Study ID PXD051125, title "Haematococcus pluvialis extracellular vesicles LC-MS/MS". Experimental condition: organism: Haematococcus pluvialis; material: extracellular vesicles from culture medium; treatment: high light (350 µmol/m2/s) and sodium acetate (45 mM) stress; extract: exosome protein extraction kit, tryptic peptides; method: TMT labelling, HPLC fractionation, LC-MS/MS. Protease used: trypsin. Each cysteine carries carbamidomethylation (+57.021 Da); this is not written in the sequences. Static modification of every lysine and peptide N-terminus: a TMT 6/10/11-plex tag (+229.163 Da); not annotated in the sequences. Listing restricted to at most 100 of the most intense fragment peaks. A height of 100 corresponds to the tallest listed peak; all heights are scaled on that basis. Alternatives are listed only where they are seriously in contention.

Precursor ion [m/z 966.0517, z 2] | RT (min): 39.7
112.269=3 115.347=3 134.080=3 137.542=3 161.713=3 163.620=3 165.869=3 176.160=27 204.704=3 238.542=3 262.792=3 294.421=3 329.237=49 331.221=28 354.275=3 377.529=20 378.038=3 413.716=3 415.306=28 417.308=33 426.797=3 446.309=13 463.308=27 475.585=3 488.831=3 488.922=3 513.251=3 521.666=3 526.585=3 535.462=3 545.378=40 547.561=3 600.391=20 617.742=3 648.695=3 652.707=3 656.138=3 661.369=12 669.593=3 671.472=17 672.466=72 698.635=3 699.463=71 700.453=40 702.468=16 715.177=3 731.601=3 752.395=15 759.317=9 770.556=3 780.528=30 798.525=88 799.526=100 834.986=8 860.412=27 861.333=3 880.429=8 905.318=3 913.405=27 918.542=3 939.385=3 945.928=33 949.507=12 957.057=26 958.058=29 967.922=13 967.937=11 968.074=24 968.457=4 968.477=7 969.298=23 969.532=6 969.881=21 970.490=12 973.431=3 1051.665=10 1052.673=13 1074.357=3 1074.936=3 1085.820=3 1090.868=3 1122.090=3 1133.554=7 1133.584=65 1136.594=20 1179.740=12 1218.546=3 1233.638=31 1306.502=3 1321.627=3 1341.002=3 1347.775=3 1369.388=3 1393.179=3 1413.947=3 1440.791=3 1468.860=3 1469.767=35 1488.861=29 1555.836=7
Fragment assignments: 331.221 b1, 463.308 y2, 600.391 b4, 699.463 b5, 752.395 y4, 780.528 b6-H2O, 798.525 b6, 880.429 y5, 957.057 parent-H2O²⁺, 1051.665 b9, 1133.584 y8, 1179.740 b10, 1555.836 b13
Match: TLVGVVPGVQCESK
Confidence: near certain
Modified residues: only the fixed ones | Chemical formula: C79[13C]8H149N19[15N]2O25S | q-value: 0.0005 | Protein: ABC transmembrane type-1 domain-containing protein (HaLaN_19808, A0A699ZK15) | Protein positions: 82-95 | Stretches of unproven order: L2-G4, P7-V9, C11-E12